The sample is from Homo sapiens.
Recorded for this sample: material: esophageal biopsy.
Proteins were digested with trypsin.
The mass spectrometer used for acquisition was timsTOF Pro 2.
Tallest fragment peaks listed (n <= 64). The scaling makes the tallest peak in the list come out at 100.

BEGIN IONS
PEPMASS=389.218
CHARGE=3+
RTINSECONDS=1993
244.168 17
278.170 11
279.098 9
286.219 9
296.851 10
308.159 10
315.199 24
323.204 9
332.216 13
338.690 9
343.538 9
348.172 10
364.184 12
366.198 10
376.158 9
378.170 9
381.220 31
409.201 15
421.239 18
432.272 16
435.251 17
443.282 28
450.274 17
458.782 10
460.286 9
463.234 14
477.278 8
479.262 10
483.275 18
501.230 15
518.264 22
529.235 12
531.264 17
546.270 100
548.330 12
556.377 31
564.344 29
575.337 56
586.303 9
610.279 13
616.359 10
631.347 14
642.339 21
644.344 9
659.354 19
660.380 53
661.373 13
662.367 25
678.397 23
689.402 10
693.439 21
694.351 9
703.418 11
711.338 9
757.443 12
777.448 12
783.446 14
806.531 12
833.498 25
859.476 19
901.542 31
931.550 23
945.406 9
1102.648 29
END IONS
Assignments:
y2	244.168
y3	315.199
y5	556.377
y6	693.439
y7	806.531
b5-CH4SO	546.270
b6-CH4SO	659.354
Peptide: M[+15.9949]PDLHLKAPK, 90%
Modifications: oxidation on M1 | Molecular formula: C52H88N14O14S | Explained intensity: 20% | Cleavages seen: 5 of 9 | Protein match: Neuroblast differentiation-associated protein AHNAK (AHNAK, Q09666) | Organism: Homo sapiens | Observed mass: 1164.632 Da | Order taken from the database: M1-D3, L6-K7, P9-K10